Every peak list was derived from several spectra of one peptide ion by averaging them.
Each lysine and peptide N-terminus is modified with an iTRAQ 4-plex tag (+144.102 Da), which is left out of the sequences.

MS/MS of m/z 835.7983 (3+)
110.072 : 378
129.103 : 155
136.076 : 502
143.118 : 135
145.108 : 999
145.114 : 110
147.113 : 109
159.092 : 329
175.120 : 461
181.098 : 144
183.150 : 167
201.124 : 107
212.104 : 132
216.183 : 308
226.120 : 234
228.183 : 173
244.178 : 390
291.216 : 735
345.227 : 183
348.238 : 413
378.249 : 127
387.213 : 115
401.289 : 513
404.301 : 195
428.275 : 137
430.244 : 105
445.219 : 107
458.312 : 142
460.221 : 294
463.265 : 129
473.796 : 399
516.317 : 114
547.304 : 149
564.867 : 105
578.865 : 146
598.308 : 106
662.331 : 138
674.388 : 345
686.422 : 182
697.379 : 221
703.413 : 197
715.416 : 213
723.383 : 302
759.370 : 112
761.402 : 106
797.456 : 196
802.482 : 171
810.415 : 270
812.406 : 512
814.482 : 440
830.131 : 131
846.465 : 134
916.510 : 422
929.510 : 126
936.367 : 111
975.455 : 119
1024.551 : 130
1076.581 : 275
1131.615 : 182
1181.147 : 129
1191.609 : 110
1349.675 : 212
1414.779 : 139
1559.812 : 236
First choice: VTLTDKPLGTDFDQGIDIIR
Confidence: secure, 99%
Other possibilities: none
Modified residues: only the fixed ones
Explained intensity: 47%
Cleavages seen: 14 of 19
Stretches of unproven order: T4-D5, P7-L8, G9-T10, G15-I16
Identified fragments: 175.120: y1, 401.289: y3, 516.317: y4, 686.422: y6, 814.482: y7, 929.510: y8, 1076.581: y9, 1191.609: y10, 1349.675: y12, 1559.812: y14, 916.510: y15^2, 1024.551: y17^2, 1131.615: y19^2, 244.178: b1, 345.227: b2, 458.312: b3, 674.388: b5, 473.796: b6^2, 578.865: b8^2, 715.416: b11^2, 846.465: b13^2, 797.456: y7-NH3, 216.183: a1, 830.131: parent-NH3^3, 145.108: whole tag

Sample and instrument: Origin (species): Plasmodium falciparum. Fragment ions were generated by HCD.